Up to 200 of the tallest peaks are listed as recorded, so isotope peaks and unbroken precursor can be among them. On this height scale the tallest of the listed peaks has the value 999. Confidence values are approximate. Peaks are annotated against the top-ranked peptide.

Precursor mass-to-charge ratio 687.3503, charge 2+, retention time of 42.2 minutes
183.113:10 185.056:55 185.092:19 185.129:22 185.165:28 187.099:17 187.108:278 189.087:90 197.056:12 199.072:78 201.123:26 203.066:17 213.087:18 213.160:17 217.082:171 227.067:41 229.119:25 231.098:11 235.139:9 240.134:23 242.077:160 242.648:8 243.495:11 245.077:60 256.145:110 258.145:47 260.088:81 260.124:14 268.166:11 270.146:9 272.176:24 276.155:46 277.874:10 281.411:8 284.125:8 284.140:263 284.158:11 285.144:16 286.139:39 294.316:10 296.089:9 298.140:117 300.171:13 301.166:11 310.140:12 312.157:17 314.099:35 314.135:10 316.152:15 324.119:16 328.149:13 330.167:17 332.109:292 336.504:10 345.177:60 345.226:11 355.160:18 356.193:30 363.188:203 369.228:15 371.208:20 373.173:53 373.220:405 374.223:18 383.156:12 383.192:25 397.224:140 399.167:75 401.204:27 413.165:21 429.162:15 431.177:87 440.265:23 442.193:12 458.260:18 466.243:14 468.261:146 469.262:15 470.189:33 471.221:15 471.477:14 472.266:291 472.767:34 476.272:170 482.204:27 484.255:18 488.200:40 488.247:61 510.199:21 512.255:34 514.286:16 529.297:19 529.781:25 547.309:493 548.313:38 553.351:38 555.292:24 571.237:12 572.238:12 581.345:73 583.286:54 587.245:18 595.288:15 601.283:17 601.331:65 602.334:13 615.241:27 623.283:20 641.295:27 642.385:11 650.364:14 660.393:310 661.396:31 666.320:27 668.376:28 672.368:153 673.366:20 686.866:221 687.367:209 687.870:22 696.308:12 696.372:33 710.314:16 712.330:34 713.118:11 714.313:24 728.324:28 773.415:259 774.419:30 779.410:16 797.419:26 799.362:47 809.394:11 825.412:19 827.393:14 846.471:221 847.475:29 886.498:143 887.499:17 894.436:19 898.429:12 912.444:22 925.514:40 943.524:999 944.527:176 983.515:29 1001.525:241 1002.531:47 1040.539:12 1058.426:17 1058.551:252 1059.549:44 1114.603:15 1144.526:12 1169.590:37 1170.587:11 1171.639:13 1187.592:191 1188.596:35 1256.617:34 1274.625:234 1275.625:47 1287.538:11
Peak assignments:
276.155 → y2 +EK
363.188 → y3 +S
476.272 → y4 +L
547.309 → y5 +A
660.393 → y6 +I
846.471 → y7 +W
943.524 → y8 +P
472.266 → y8²⁺
1058.551 → y9 +D
529.781 → y9²⁺
1187.592 → y10 +E
1274.625 → y11 +S
187.108 → b2 +VS
316.152 → b3 +E
431.177 → b4 +D
714.313 → b6 +PW
827.393 → b7 +I
898.429 → b8 +A
258.145 → y2-H2O
345.177 → y3-H2O
458.260 → y4-H2O
529.297 → y5-H2O
642.385 → y6-H2O
925.514 → y8-H2O
1040.539 → y9-H2O
1169.590 → y10-H2O
1256.617 → y11-H2O
298.140 → b3-H2O
413.165 → b4-H2O
183.113 → int(LS-H2O)
185.092 → int(DP-CO)
185.129 → int(IA)
189.087 → int(SE-CO)
199.072 → int(SE-H2O)
201.123 → int(LS)
213.087 → int(DP)
217.082 → int(SE)
227.067 → int(ED-H2O)
245.077 → int(ED)
256.145 → int(PW-CO)
272.176 → int(WI-CO)
284.140 → int(PW)
300.171 → int(WI)
312.157 → int(LSE-H2O)
314.099 → int(SED-H2O)
330.167 → int(LSE)
332.109 → int(SED)
371.208 → int(WIA)
397.224 → int(PWI)
399.167 → int(DPW)
401.204 → int(ALSE)
429.162 → int(SEDP)
468.261 → int(PWIA)
512.255 → int(DPWI)
581.345 → int(PWIAL)
668.376 → int(PWIALS)
285.144 → int(PW) 13C
469.262 → int(PWIA) 13C
472.767 → y8²⁺ 13C
548.313 → y5 13C
661.396 → y6 13C
847.475 → y7 13C
944.527 → y8 13C
1059.549 → y9 13C
1170.587 → y10-H2O 13C
1188.596 → y10 13C
1275.625 → y11 13C
Proposed peptides: {"VSEDPWIALSEK": "very high, 99%"}
Molecular formula: C62H96N14O21
Calculated mass: 1372.6874 Da
Precursor mass error: -1.0 ppm
Intensity explained: 64%
Backbone bonds with an ion: 10 of 11
Protein match: 30S ribosomal protein S1 (rpsA, Q8KFN4)
Residues: 340-351
Organism: Chlorobaculum tepidum
Observed mass: 1372.686 Da
Stretches of unproven order: E11-K12

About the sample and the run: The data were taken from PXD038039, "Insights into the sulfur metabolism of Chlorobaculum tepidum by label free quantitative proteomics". Sample: Chlorobaculum tepidum TLS. Proteins were subjected to digestion with trypsin. MS/MS fragmentation: HCD.